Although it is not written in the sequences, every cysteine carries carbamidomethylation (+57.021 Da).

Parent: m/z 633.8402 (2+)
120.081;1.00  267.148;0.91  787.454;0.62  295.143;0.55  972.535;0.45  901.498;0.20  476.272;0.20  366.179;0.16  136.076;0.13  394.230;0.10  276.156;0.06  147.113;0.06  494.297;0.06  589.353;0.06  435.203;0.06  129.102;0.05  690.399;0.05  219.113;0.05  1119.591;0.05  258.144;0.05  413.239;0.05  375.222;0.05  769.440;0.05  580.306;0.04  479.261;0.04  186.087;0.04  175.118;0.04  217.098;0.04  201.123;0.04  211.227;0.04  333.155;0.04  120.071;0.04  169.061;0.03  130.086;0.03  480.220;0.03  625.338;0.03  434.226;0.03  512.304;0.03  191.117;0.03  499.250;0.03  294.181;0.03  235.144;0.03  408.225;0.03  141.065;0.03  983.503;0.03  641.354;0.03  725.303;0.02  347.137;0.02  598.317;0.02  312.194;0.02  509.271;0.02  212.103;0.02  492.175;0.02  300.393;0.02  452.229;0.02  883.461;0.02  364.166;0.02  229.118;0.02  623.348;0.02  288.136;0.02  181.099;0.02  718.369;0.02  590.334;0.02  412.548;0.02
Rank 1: FFANPTITVEK
Estimated probability: 0.99
Not ruled out: none
PTMs: none | Molecular formula: C60H91N13O17 | Calculated mass: 1265.6656 Da | Mass error: +0.2 ppm | Matched intensity: 82% | Backbone bonds with an ion: 10 of 10 | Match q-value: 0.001 | Taxon: Arabidopsis thaliana | Peptide ends: one end was not made by the enzyme
Peak identities: 120.081 [Imm-F], 129.102 [y1-H2O], 130.086 [y1-NH3], 147.113 [y1], 186.087 [internal AN], 191.117 [internal FA-CO], 201.123 [internal TV], 212.103 [internal NP], 219.113 [internal FA], 229.118 [internal VE], 258.144 [y2-H2O], 267.148 [a2], 276.156 [y2], 295.143 [b2], 333.155 [internal FAN], 366.179 [b3], 375.222 [y3], 394.230 [y7^2], 413.239 [internal PTIT], 452.229 [a4], 476.272 [y4], 480.220 [b4], 512.304 [internal PTITV], 589.353 [y5], 690.399 [y6], 769.440 [y7-H2O], 787.454 [y7], 901.498 [y8], 972.535 [y9], 1119.591 [y10]

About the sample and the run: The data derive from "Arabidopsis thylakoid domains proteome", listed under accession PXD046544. The sample derives from Arabidopsis thaliana. The sample: strain: Col-0; genotype: wild type; material: thylakoid stroma lamellae fraction. Enzymatic digestion was performed using trypsin. Instrument: Q Exactive (fragmentation by HCD).